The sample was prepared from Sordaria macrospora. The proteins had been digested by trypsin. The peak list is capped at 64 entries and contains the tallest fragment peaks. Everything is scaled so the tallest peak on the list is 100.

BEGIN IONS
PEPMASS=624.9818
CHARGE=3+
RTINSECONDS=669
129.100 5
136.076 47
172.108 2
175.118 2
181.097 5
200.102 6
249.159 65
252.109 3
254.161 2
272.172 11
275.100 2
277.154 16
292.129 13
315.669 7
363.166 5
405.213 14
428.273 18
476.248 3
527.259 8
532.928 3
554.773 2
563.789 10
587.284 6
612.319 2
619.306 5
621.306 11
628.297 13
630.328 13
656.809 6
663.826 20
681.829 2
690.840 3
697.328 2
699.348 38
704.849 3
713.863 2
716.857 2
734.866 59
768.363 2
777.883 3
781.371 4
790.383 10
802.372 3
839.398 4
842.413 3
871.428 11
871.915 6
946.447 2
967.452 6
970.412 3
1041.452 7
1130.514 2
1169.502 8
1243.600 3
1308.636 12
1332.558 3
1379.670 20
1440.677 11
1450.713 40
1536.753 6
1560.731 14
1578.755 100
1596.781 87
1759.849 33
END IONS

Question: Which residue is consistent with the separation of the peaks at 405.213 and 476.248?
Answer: The separation is 71.035, consistent with alanine (A) at residue mass 71.037.

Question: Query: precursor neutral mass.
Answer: Result 1871.924 Da; calc: (m/z − 1.00728) × 3.

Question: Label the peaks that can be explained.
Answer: y1 (175.118), y2 (272.172), y3 (428.273), y5 (630.328), y5^2 (315.669), y7 (842.413), y10^2 (563.789), y12^2 (663.826), y13^2 (699.348), y14^2 (734.866), y15 (1596.781), y15^3 (532.928), y16 (1759.849), y16^3 (587.284), b2 (277.154), b3 (405.213), b4 (476.248), b12 (1243.600), y2-18 (254.161), y5-18 (612.319), y12-18 (1308.636), y13-18 (1379.670), y13-17^2 (690.840), y14-18 (1450.713), y15-17^2 (790.383), y16-18^2 (871.428), y16-17^2 (871.915), a2 (249.159), prec-17^3 (619.306), internal-QA-28 (172.108), internal-QA (200.102), internal-YQ (292.129), internal-YQA (363.166), immonium Y (136.076)

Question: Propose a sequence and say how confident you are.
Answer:
1) IYQAAAEAGRPDSDRPR (secure)